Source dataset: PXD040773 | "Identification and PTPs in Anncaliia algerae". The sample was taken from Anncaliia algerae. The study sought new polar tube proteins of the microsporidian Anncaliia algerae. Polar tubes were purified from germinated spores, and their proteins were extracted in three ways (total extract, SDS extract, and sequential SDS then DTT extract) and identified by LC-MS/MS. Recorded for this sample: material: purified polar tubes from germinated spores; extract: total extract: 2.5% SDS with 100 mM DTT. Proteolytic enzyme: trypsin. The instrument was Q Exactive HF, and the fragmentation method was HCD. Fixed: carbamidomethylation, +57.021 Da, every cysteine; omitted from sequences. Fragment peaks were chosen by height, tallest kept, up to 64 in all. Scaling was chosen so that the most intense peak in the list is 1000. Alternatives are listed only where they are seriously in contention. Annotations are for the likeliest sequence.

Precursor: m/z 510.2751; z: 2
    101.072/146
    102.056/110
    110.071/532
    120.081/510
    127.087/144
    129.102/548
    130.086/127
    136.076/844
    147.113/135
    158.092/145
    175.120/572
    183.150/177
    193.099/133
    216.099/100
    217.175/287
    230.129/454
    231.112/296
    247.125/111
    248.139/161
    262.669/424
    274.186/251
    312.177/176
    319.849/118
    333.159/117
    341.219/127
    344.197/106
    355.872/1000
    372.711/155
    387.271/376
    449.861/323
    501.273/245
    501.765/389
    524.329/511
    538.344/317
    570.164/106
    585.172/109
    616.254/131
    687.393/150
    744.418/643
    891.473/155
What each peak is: a(1) at 101.072, Imm-H at 110.071, Imm-F at 120.081, Imm-Y at 136.076, y(1)-NH3 at 158.092, y(1) at 175.120, a(2) at 248.139, y(4) 2+ at 262.669, y(2) at 274.186, b(3) at 333.159, y(5) 2+ at 344.197, y(6) 2+ at 372.711, y(3) at 387.271, precursor-H2O 2+ at 501.273, precursor-NH3 2+ at 501.765, y(4) at 524.329, b(5)-NH3 at 616.254, y(5) at 687.393, y(6) at 744.418, y(7) at 891.473
Possible identities:
- QFGYHIVR (prob. 0.99)
PTMs: none | Elemental formula: C48H70N14O11 | Share of listed intensity explained: 57% | Observed mass: 1018.536 Da | Order taken from the database: none